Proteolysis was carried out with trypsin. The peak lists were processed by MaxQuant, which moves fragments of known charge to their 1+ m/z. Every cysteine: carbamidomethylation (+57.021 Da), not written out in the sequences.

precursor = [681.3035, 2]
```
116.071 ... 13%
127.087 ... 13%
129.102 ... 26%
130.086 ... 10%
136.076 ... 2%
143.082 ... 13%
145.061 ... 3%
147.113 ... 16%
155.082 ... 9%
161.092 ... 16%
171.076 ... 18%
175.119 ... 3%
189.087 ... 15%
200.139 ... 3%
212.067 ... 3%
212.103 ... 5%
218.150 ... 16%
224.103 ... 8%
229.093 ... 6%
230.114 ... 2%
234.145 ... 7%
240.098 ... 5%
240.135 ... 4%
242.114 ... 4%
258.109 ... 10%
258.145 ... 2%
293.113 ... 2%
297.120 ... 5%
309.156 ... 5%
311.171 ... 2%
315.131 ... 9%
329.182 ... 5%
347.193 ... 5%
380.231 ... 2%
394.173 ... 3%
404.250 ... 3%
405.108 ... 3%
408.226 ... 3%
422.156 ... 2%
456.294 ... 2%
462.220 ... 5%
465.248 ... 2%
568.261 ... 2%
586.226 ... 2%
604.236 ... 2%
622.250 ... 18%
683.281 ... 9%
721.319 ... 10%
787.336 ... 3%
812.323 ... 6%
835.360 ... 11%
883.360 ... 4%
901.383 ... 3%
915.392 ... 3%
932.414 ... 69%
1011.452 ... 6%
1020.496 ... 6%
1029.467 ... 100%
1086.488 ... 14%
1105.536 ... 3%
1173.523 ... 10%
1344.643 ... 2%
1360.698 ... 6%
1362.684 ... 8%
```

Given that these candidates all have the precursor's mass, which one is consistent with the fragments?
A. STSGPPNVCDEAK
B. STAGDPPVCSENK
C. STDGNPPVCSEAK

The peptide is STSGPPNVCDEAK (A). How many b and y ions match? 12 for A, 3 for B and 5 for C.

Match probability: 99%
Fragment annotation: y1 at 147.113, y2 at 218.150, y3 at 347.193, y4 at 462.220, y5 at 622.250, y6 at 721.319, y7 at 835.360, y8 at 932.414, y9 at 1029.467, y10 at 1086.488, y11 at 1173.523, b2 at 189.087, y1-H2O at 129.102, y1-NH3 at 130.086, y2-H2O at 200.139, y3-H2O at 329.182, y5-H2O at 604.236, y8-NH3 at 915.392, y9-H2O at 1011.452, b2-H2O at 171.076, b3-H2O at 258.109, b4-H2O at 315.131, b9-NH3 at 883.360, a2 at 161.092, int. GP-CO at 127.087, int. SG at 145.061, int. GP at 155.082, int. PN at 212.103, int. SGP-H2O at 224.103, int. SGP at 242.114, int. PPN at 309.156, int. PNV at 311.171, int. CDE at 405.108, int. PPNV at 408.226, int. PNVCD at 586.226, int. PPNVCD at 683.281